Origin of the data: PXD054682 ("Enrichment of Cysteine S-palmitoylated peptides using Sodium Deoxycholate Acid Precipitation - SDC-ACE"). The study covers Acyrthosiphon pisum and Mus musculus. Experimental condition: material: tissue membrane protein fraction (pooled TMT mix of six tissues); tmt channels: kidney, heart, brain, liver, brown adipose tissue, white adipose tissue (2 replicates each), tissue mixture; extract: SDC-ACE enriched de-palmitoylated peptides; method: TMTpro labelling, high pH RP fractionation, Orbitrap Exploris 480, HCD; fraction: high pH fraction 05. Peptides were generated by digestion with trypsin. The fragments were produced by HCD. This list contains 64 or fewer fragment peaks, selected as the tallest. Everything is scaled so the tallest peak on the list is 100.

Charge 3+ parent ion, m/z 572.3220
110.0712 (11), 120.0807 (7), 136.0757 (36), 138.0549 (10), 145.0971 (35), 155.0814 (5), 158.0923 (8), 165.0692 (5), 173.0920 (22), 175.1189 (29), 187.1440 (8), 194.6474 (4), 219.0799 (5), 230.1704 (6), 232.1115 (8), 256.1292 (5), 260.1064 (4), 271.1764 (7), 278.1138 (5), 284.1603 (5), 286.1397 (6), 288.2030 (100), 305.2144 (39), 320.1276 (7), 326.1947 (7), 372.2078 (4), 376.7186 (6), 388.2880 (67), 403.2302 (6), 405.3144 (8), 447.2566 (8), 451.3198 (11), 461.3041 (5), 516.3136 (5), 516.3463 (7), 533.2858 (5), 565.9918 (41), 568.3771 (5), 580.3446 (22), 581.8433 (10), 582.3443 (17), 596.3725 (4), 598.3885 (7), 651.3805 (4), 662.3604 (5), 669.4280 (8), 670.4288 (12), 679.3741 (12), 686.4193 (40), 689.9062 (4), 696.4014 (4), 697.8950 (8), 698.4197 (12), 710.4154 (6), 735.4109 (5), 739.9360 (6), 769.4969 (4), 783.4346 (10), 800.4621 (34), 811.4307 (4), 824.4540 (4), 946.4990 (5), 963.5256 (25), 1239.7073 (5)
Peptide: TAM(ox)K(tmtpro)YNLGLDLR
Confidence: almost certain, 99%
Competing matches: none
PTMs: oxidation on M3 and a TMTpro tag on K4; Molecular formula: C69[13C]7H128N18[15N]2O22S; Share of listed intensity explained: 59%; Neutral mass: 1713.944 Da
Fragment matches: 136.08 is imm(Y), 145.10 is a2, 155.08 is b2-H2O, 158.09 is y1-NH3, 173.09 is b2, 175.12 is y1, 219.08 is int. AM(ox), 256.13 is b3-CH4SO, 271.18 is y2-NH3, 278.11 is int. YN, 286.14 is int. GLD, 288.20 is y2, 305.21 is cleaved tag, 320.13 is b3, 376.72 is b4 2+, 403.23 is y3, 516.31 is y4, 568.38 is int. K(tmtpro)Y-CO, 580.34 is int. M(ox)K(tmtpro), 596.37 is int. K(tmtpro)Y, 651.38 is int. AM(ox)K(tmtpro), 686.42 is y6, 689.91 is y9-NH3 2+, 698.42 is y9 2+, 710.42 is int. K(tmtpro)YN, 783.43 is y7-NH3, 800.46 is y7, 946.50 is y8-NH3, 963.53 is y8